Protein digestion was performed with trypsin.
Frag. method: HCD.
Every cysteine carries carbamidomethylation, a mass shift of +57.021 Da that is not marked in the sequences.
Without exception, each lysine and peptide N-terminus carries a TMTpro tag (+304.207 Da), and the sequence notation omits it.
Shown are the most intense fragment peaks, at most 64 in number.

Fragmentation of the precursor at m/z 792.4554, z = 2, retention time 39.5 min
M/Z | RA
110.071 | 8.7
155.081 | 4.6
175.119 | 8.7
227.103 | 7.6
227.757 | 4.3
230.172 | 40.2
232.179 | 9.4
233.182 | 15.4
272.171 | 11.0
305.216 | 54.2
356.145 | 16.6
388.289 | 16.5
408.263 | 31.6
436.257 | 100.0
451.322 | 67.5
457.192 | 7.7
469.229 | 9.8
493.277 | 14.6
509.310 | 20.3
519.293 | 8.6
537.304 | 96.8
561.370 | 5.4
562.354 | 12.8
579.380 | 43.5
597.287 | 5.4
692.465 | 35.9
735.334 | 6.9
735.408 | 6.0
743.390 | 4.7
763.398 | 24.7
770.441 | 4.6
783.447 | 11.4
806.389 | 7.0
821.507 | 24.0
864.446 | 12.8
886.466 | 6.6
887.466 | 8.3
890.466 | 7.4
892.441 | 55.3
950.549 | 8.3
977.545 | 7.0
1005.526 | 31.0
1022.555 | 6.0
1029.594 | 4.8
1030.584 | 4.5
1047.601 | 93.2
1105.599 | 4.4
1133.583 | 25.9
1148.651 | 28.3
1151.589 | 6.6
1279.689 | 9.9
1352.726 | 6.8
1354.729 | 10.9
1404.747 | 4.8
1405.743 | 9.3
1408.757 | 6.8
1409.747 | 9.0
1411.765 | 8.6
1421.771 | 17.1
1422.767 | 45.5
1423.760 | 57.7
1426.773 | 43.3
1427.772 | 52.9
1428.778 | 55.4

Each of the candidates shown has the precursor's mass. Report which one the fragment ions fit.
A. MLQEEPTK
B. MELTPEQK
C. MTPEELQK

Choose C, MTPEELQK. Matching b and y ions: 4 for A, 6 for B and 13 for C.

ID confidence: very high, 99%
What each peak is:
m/z 227.103: internal PE
m/z 305.216: cleaved tag
m/z 356.145: internal PEE
m/z 408.263: a1
m/z 436.257: b1
m/z 451.322: y1
m/z 457.192: internal TPEE
m/z 469.229: internal PEEL
m/z 509.310: a2
m/z 519.293: b2-H2O
m/z 537.304: b2
m/z 561.370: y2-H2O
m/z 562.354: y2-NH3
m/z 579.380: y2
m/z 597.287: internal PEELQ
m/z 692.465: y3
m/z 735.408: a4
m/z 763.398: b4
m/z 783.447: p-H2O(2+)
m/z 821.507: y4
m/z 864.446: a5
m/z 892.441: b5
m/z 950.549: y5
m/z 1005.526: b6
m/z 1029.594: y6-H2O
m/z 1030.584: y6-NH3
m/z 1047.601: y6
m/z 1133.583: b7
m/z 1148.651: y7